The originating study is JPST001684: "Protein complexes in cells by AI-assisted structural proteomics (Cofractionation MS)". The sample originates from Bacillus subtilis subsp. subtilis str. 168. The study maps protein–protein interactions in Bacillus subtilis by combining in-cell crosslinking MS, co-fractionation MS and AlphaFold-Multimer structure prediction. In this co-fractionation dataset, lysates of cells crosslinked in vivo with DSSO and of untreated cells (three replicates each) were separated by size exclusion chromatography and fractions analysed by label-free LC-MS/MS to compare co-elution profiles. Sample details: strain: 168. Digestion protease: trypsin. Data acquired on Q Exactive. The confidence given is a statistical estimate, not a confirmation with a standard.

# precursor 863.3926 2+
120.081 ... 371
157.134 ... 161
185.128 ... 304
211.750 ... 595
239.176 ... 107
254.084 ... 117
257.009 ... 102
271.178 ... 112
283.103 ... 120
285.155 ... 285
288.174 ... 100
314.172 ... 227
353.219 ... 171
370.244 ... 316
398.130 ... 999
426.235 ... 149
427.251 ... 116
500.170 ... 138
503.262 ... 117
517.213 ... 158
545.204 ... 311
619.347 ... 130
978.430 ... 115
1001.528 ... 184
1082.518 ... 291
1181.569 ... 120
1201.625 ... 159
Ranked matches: {"[Gln->pyro-Glu]-QGNDFVFDNSPDFLK": 0.90}
PTMs: cyclisation to pyroglutamate on the N-terminus; Precursor mass error: +1.4 ppm; Matched intensity: 39%; Bonds covered: 5 of 14; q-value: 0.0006; Protein match: Aldo-keto reductase IolS (iolS, P46336); Residues: 90-104; Species: Bacillus subtilis; Neutral mass: 1724.771 Da; Stretches of unproven order: Q1-N3, F7-S10, P11-K15
Peaks accounted for:
120.081: Imm-F
283.103: b3
398.130: b4
545.204: b5
619.347: y5
1082.518: y9
1181.569: y10